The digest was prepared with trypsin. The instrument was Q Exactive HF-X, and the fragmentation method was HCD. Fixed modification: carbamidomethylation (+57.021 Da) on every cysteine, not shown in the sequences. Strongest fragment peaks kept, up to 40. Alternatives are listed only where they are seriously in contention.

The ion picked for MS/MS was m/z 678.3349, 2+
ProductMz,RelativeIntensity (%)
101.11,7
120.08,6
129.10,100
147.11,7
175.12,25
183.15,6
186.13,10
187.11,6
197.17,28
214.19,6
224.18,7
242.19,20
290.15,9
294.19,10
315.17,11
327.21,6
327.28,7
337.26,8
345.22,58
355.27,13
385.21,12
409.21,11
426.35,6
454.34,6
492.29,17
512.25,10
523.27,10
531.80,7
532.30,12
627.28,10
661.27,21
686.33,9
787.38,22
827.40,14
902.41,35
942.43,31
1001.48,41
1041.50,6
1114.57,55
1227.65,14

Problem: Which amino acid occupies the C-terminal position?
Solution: Arginine, i.e. R.

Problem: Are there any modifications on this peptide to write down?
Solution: No, there is none to report.

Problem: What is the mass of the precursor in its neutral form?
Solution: 1354.655 Da, from (m/z − 1.00728) × 2.

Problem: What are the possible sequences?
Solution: LSNVDSIDYSSR
Estimated confidence: 0.99

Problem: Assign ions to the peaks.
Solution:
y1: 175.12
b3: 315.17
y4: 512.25
y5: 627.28
y7: 827.40
y8: 942.43
y9: 1041.50
Apparently also in the isolation window: KIIVDTYGGYAR (2+, m/z 678.38): b2 242.19, b3 355.27, b4 454.34, y5 523.27, y6 686.33, y7 787.38, y8 902.41, y9 1001.48, y10 1114.57, y11 1227.65